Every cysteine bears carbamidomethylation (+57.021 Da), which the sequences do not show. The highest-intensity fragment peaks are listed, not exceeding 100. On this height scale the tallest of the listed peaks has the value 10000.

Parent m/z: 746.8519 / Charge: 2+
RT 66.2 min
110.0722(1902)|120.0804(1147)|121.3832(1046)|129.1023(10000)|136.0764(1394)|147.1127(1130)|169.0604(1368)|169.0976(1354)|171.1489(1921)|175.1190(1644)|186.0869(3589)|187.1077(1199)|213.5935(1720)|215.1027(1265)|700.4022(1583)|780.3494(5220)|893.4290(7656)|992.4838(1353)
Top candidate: VDGNDVLACTAAMR, good
Elemental formula: C59H101N19O22S2; Precursor error: +5.5 ppm; Matched intensity: 37%; Cleavages seen: 4 of 13; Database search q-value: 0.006; Neutral mass: 1491.689 Da; Order not shown by the fragments: V1-D2, G3-V6, A8-M13
Matched peaks: 175.1190 = y1, 780.3494 = y7, 893.4290 = y8, 215.1027 = b2, 187.1077 = a2

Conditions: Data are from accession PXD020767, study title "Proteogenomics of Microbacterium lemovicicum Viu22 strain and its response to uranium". This sample is of Microbacterium sp. LEw-1055 origin. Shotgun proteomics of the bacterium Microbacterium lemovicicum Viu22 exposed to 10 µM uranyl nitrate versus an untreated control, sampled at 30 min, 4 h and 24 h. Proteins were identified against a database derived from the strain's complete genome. Recorded for this sample: strain: Viu22. Proteins were subjected to digestion with trypsin. Recorded on Q Exactive HF.